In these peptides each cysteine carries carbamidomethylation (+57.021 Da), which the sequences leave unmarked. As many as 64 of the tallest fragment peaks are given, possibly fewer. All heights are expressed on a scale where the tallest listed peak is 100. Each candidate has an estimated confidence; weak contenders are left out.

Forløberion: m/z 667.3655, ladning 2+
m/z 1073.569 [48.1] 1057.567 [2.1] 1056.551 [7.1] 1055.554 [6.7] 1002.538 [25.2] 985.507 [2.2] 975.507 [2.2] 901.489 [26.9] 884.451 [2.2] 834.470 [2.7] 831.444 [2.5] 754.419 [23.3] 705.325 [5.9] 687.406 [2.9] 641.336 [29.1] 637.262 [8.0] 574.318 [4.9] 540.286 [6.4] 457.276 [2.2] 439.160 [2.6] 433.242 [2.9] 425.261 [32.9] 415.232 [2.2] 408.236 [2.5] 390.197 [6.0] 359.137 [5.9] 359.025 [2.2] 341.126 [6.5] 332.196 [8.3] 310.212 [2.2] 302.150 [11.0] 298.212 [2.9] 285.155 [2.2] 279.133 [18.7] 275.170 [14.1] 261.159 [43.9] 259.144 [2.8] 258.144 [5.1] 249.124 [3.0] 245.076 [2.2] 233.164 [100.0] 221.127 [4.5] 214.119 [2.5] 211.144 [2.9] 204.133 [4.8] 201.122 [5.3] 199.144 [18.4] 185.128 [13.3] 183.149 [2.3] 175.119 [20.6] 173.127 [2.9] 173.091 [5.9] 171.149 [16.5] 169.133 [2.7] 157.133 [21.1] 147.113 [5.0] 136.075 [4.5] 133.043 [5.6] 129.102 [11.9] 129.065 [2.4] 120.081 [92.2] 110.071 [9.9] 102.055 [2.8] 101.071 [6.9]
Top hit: FIATFITDHIR
Match confidence: 0.99
Runners-up: none close
Modifications: none; Formula: C63H96N16O16; Monoisotopic mass: 1332.7190 Da; Explained intensity: 71%; Protein: S-formylglutathione hydrolase (ESD, P10768)
Annotated peaks: 233.164 a(2) | 120.081 immonium F | 1073.569 y(9) | 261.159 b(2) | 425.261 y(3) | 641.336 y(5) | 901.489 y(7) | 1002.538 y(8) | 754.419 y(6) | 157.133 internal IA-CO | 175.119 y(1) | 185.128 internal IA | 110.071 immonium H | 332.196 b(3) | 1056.551 y(9)-NH3 | 1055.554 y(9)-H2O | 540.286 y(4) | 173.091 internal AT | 221.127 internal TF-CO | 249.124 internal TF | 433.242 b(4) | 408.236 y(3)-NH3 | 985.507 y(8)-NH3 | 415.232 b(4)-H2O

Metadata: Taxon: Homo sapiens. Sample details: run type: fraction series; strain: HCCLM3; material: cells; health: hepatocellular carcinoma; method: Q Exactive, data-dependent LC-MS/MS. The fragmentation method was HCD.